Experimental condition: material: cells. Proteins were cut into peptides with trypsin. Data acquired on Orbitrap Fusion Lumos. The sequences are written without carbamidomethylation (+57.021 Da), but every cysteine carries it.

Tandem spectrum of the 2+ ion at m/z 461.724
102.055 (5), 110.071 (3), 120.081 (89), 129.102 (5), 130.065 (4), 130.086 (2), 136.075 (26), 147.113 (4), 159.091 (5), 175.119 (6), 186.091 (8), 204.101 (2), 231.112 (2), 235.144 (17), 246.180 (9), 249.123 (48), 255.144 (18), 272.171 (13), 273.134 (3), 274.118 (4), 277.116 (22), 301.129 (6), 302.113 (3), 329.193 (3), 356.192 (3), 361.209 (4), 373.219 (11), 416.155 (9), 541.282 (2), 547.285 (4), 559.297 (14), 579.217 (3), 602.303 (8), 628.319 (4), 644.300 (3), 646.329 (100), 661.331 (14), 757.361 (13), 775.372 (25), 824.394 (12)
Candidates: {"FESWTPR": "99%"}
Formula: C43H59N11O12
Calculated mass: 921.4345 Da
Explained intensity: 71%
Cleavages seen: 6 of 6
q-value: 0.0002
Measured neutral mass: 921.433 Da
Order taken from the database: none
Fragment matches: 175.119 -> y_1+, 272.171 -> y_2+, 373.219 -> y_3+, 559.297 -> y_4+, 646.329 -> y_5+, 775.372 -> y_6+, 277.116 -> b_2+, 255.144 -> y_2-NH3+, 356.192 -> y_3-NH3+, 541.282 -> y_4-H2O+, 628.319 -> y_5-H2O+, 757.361 -> y_6-H2O+, 249.123 -> a_2+, 274.118 -> int(SW), 102.055 -> imm E, 120.081 -> imm F, 159.091 -> imm W